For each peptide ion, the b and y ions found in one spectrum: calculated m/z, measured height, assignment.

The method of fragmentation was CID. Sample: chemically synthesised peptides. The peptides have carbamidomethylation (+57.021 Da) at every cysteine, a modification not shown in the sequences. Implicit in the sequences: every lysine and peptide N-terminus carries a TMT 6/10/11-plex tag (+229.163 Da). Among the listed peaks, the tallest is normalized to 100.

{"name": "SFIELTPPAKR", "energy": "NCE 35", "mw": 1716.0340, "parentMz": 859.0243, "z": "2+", "peak_list": [[1542.930,10,"b10"],[1400.846,7,"y10"],[1253.778,11,"y9"],[1140.694,27,"y8"],[1017.582,2,"b7"],[1011.651,29,"y7"],[920.529,64,"b6"],[898.567,30,"y6"],[819.481,39,"b5"],[797.519,100,"y5"],[771.968,13,"b10^2+"],[706.397,46,"b4"],[700.467,9,"y4"],[603.414,1,"y3"],[577.355,21,"b3"],[570.851,1,"y8^2+"],[532.377,1,"y2"],[506.329,2,"y7^2+"],[464.271,17,"b2"],[449.787,1,"y6^2+"],[399.263,2,"y5^2+"],[317.202,5,"b1"]]}

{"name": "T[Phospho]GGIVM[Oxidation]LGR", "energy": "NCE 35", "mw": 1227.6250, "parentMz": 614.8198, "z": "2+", "peak_list": [[1054.521,13,"b8"],[997.499,7,"b7"],[884.415,14,"b6"],[818.455,100,"y8"],[761.434,7,"y7"],[737.380,24,"b5"],[704.412,7,"y6"],[638.311,18,"b4"],[591.328,26,"y5"],[525.227,21,"b3"],[492.260,22,"y4"],[468.206,4,"b2"],[411.184,47,"b1"],[345.224,9,"y3"],[232.140,4,"y2"],[175.119,5,"y1"]]}

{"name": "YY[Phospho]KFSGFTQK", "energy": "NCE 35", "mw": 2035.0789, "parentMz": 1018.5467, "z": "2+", "peak_list": [[1660.818,10,"b9"],[1643.860,34,"y9"],[1532.759,3,"b8"],[1431.711,23,"b7"],[1400.830,6,"y8"],[1284.643,7,"b6"],[1227.622,13,"b5"],[1140.589,31,"b4"],[1043.572,31,"y7"],[993.521,42,"b3"],[896.504,56,"y6"],[822.434,42,"y9^2+"],[809.472,66,"y5"],[766.883,8,"b8^2+"],[752.450,16,"y4"],[716.359,9,"b7^2+"],[700.919,10,"y8^2+"],[642.825,1,"b6^2+"],[636.263,27,"b2"],[605.382,55,"y3"],[504.334,48,"y2"],[393.234,19,"b1"],[376.276,100,"y1"]]}

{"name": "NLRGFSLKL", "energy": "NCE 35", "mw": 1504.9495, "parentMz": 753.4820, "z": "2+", "peak_list": [[1162.751,2,"y8"],[1049.667,3,"y7"],[1017.604,9,"b7"],[904.520,4,"b6"],[893.566,38,"y6"],[836.544,5,"y5"],[817.488,3,"b5"],[689.476,48,"y4"],[687.935,100,"b8^2+"],[670.420,4,"b4"],[613.398,19,"b3"],[602.444,8,"y3"],[581.879,9,"y8^2+"],[525.337,4,"y7^2+"],[509.306,1,"b7^2+"],[489.360,13,"y2"],[457.297,7,"b2"],[345.242,2,"y4^2+"],[344.213,9,"b1"]]}

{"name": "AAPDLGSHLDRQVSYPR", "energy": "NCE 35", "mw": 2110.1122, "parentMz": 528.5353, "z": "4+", "peak_list": [[841.462,2,"b7"],[764.405,1,"y13^2+"],[754.430,2,"b6"],[707.863,13,"y12^2+"],[697.408,2,"b5"],[679.352,6,"y11^2+"],[635.836,9,"y10^2+"],[621.336,2,"y5"],[603.819,2,"b10^2+"],[584.324,38,"b4"],[580.632,1,"y15^3+"],[567.307,11,"y9^2+"],[559.635,1,"b14^3+"],[522.267,4,"y4"],[510.765,100,"y8^2+"],[497.602,3,"b12^3+"],[489.764,3,"b8^2+"],[472.244,8,"y12^3+"],[454.916,3,"b11^3+"],[453.251,9,"y7^2+"],[424.227,11,"y10^3+"],[372.244,3,"b2"]]}

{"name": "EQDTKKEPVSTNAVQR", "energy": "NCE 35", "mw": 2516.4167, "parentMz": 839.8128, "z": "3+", "peak_list": [[1743.026,1,"b9"],[1546.904,2,"b7"],[1457.827,3,"y11"],[1172.160,56,"b15^2+"],[1108.130,10,"b14^2+"],[1100.569,9,"y10"],[1080.113,16,"y15^2+"],[1060.604,4,"b5"],[1058.596,9,"b13^2+"],[1023.078,11,"b12^2+"],[1016.084,6,"y14^2+"],[971.527,67,"y9"],[966.056,3,"b11^2+"],[958.570,60,"y13^2+"],[915.532,2,"b10^2+"],[908.046,4,"y12^2+"],[874.474,2,"y8"],[872.016,13,"b9^2+"],[822.482,16,"b8^2+"],[775.406,24,"y7"],[773.956,100,"b7^2+"],[729.417,10,"y11^2+"],[709.435,20,"b6^2+"],[703.346,2,"b4"],[688.374,5,"y6"],[602.298,70,"b3"],[587.326,3,"y5"],[530.806,6,"b5^2+"],[487.271,12,"b2"],[486.267,1,"y9^2+"],[473.283,6,"y4"],[402.246,2,"y3"],[359.213,7,"b1"],[303.178,1,"y2"]]}

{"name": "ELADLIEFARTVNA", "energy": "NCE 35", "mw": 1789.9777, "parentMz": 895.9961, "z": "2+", "peak_list": [[1432.779,4,"y13"],[1319.695,7,"y12"],[1248.658,9,"y11"],[1231.677,7,"b9"],[1160.640,6,"b8"],[1133.631,43,"y10"],[1020.547,11,"y9"],[1013.572,25,"b7"],[907.463,14,"y8"],[884.529,11,"b6"],[794.451,30,"b12^2+"],[778.421,28,"y7"],[771.445,30,"b5"],[744.917,6,"b11^2+"],[716.893,2,"y13^2+"],[694.393,23,"b10^2+"],[660.351,19,"y12^2+"],[658.361,100,"b4"],[631.352,7,"y6"],[560.315,9,"y5"],[543.334,17,"b3"],[472.297,19,"b2"],[359.213,26,"b1"]]}

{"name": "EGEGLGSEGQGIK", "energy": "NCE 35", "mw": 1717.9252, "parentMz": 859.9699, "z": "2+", "peak_list": [[1360.727,41,"y12"],[1343.664,46,"b12"],[1303.706,7,"y11"],[1230.580,28,"b11"],[1174.663,85,"y10"],[1173.558,37,"b10"],[1117.641,14,"y9"],[1045.500,14,"b9"],[1004.557,73,"y8"],[988.478,69,"b8"],[947.536,20,"y7"],[772.404,32,"b6"],[731.461,100,"y5"],[715.382,48,"b5"],[674.440,9,"y4"],[602.298,38,"b4"],[546.381,53,"y3"],[545.277,68,"b3"],[489.360,11,"y2"],[416.234,11,"b2"],[376.276,60,"y1"],[359.213,28,"b1"]]}

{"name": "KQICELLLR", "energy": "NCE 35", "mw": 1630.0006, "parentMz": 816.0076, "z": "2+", "peak_list": [[1456.896,24,"b8"],[1343.812,17,"b7"],[1230.728,12,"b6"],[1117.644,34,"b5"],[1044.587,19,"y8"],[988.601,4,"b4"],[916.528,9,"y7"],[828.571,7,"b3"],[803.444,9,"y6"],[728.952,50,"b8^2+"],[715.487,21,"b2"],[672.410,97,"b7^2+"],[643.414,5,"y5"],[615.868,100,"b6^2+"],[587.428,25,"b1"],[559.326,65,"b5^2+"],[514.371,36,"y4"],[494.804,6,"b4^2+"],[401.287,4,"y3"],[288.203,3,"y2"]]}

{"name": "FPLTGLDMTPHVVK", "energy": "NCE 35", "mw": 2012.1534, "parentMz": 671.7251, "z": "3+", "peak_list": [[1205.644,47,"b9"],[1155.639,2,"y8"],[1104.596,14,"b8"],[1040.612,3,"y7"],[973.556,67,"b7"],[909.572,5,"y6"],[858.529,12,"b6"],[818.968,55,"y13^2+"],[808.524,72,"y5"],[769.916,37,"b12^2+"],[745.445,13,"b5"],[720.381,67,"b11^2+"],[713.900,2,"y11^2+"],[711.471,36,"y4"],[688.423,12,"b4"],[663.376,9,"y10^2+"],[634.865,5,"y9^2+"],[587.375,16,"b3"],[578.323,5,"y8^2+"],[574.413,73,"y3"],[520.810,12,"y7^2+"],[475.344,100,"y2"],[474.291,9,"b2"],[455.290,4,"y6^2+"],[404.766,57,"y5^2+"],[377.239,29,"b1"],[376.276,48,"y1"],[356.239,19,"y4^2+"]]}

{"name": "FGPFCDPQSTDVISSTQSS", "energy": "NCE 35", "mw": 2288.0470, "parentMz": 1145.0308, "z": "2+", "peak_list": [[1968.921,5,"b16"],[1912.823,5,"y18"],[1867.873,12,"b15"],[1855.801,2,"y17"],[1780.841,15,"b14"],[1693.809,100,"b13"],[1611.680,4,"y15"],[1580.725,48,"b12"],[1481.657,8,"b11"],[1451.650,9,"y14"],[1366.630,20,"b10"],[1336.623,24,"y13"],[1265.582,10,"b9"],[1239.570,2,"y12"],[1178.550,28,"b8"],[1111.511,18,"y11"],[1050.492,5,"b7"],[1024.479,4,"y10"],[953.439,52,"b6"],[923.432,10,"y9"],[838.412,16,"b5"],[808.405,4,"y8"],[709.336,19,"y7"],[678.381,10,"b4"],[596.252,45,"y6"],[531.313,3,"b3"],[509.220,2,"y5"],[434.260,2,"b2"],[422.188,3,"y4"],[377.239,8,"b1"]]}

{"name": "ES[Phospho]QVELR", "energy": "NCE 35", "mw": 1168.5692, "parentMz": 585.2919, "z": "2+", "peak_list": [[995.465,13,"b6"],[882.381,68,"b5"],[811.371,8,"y6"],[753.338,26,"b4"],[654.270,3,"b3"],[644.373,36,"y5"],[526.211,12,"b2"],[516.314,14,"y4"],[417.246,23,"y3"],[359.213,16,"b1"],[288.203,100,"y2"],[175.119,7,"y1"]]}

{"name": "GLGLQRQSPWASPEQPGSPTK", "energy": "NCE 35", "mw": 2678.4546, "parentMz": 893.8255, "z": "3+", "peak_list": [[1864.987,5,"b15"],[1736.928,4,"b14"],[1697.870,1,"y14"],[1610.838,2,"y13"],[1513.785,1,"y12"],[1510.833,15,"b12"],[1423.801,10,"b11"],[1352.764,4,"b10"],[1327.706,3,"y11"],[1256.668,9,"y10"],[1197.142,3,"y20^2+"],[1169.636,24,"y9"],[1152.600,6,"b20^2+"],[1140.600,9,"y19^2+"],[1112.090,3,"y18^2+"],[1072.584,4,"y8"],[1069.632,9,"b8"],[1055.548,5,"y17^2+"],[1053.550,22,"b18^2+"],[1010.034,4,"b17^2+"],[991.518,5,"y16^2+"],[982.600,3,"b7"],[981.523,5,"b16^2+"],[943.541,5,"y7"],[932.997,96,"b15^2+"],[868.968,38,"b14^2+"],[854.541,9,"b6"],[849.438,3,"y14^2+"],[815.482,100,"y6"],[805.922,8,"y13^2+"],[804.446,3,"b13^2+"],[755.920,52,"b12^2+"],[718.430,13,"y5"],[712.404,33,"b11^2+"],[698.440,12,"b5"],[676.885,12,"b10^2+"],[661.408,10,"y4"],[628.838,2,"y10^2+"],[585.322,3,"y9^2+"],[583.846,2,"b9^2+"],[574.376,37,"y3"],[570.381,3,"b4"],[535.319,4,"b8^2+"],[477.323,3,"y2"],[457.297,2,"b3"],[427.774,2,"b6^2+"],[408.245,2,"y6^2+"],[400.276,2,"b2"],[376.276,9,"y1"],[287.192,3,"b1"]]}